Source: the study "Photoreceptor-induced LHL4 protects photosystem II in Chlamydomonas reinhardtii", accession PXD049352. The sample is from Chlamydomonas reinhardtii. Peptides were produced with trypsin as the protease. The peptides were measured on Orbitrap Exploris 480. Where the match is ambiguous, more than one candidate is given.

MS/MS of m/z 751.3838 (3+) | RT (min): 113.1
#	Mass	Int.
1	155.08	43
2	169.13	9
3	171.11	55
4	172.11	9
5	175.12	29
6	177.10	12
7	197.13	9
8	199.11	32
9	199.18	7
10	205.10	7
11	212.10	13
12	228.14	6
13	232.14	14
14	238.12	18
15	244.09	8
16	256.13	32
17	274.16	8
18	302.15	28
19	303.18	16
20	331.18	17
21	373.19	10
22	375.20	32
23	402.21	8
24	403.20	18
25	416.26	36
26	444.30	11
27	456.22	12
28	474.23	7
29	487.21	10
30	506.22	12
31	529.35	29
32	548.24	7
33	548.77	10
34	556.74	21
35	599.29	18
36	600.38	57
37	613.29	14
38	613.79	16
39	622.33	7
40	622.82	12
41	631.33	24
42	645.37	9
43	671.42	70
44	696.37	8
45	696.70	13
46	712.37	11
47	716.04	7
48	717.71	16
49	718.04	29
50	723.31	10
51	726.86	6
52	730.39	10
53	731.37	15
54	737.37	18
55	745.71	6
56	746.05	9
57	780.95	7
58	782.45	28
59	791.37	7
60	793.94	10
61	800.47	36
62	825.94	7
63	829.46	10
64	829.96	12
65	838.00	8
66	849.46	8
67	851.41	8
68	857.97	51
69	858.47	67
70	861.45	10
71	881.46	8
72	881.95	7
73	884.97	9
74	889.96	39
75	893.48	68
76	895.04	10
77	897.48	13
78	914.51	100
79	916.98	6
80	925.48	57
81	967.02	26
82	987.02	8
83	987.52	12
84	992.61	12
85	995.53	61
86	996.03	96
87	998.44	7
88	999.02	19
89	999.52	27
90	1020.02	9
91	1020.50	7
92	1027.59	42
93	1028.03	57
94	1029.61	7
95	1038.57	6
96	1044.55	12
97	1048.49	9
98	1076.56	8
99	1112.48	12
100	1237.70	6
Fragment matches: none
Proposed sequence: unidentified
Measured neutral mass: 2251.130 Da